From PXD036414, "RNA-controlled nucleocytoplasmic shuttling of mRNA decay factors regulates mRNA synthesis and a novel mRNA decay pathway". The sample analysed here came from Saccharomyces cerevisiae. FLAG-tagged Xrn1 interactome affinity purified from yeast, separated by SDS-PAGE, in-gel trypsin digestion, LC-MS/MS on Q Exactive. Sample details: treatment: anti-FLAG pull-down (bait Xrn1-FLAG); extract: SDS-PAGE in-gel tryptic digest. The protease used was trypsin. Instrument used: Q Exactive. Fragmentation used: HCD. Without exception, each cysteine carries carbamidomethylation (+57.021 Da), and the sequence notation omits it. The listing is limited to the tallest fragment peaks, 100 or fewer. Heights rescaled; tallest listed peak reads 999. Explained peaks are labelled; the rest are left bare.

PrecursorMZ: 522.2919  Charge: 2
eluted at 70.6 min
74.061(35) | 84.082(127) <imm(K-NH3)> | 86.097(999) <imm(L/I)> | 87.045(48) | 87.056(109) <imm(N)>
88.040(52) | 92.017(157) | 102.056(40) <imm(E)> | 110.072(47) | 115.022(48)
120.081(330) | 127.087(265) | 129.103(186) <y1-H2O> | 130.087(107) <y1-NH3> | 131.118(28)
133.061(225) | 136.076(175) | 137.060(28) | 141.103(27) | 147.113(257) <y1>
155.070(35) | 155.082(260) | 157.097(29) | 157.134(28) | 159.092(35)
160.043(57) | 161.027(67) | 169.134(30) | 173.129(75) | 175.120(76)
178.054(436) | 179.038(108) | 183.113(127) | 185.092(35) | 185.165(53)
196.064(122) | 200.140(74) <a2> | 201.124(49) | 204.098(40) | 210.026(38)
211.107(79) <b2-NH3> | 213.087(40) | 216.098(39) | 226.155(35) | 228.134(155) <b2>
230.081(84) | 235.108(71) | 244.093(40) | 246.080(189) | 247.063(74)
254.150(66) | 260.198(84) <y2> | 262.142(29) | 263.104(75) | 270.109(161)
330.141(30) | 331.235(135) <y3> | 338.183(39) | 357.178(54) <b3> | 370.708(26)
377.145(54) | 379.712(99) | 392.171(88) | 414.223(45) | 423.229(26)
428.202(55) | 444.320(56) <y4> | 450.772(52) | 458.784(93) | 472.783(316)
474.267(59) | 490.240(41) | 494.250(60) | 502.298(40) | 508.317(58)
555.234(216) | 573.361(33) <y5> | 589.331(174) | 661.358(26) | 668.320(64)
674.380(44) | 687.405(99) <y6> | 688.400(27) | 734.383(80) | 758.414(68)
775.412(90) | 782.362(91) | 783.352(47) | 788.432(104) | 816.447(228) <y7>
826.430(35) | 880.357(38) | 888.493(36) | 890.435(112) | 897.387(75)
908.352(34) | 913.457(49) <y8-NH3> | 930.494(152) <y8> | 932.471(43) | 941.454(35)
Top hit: LNENEIAIK
Estimated confidence: high, 99%
Close rivals: nothing close
PTMs: none
Elemental formula: C45H78N12O16
Intensity explained: 31%
Bonds covered: 8 of 8
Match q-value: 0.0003
Protein's organism: Saccharomyces cerevisiae
Precursor neutral mass: 1042.569 Da
Residues the ladder does not order: none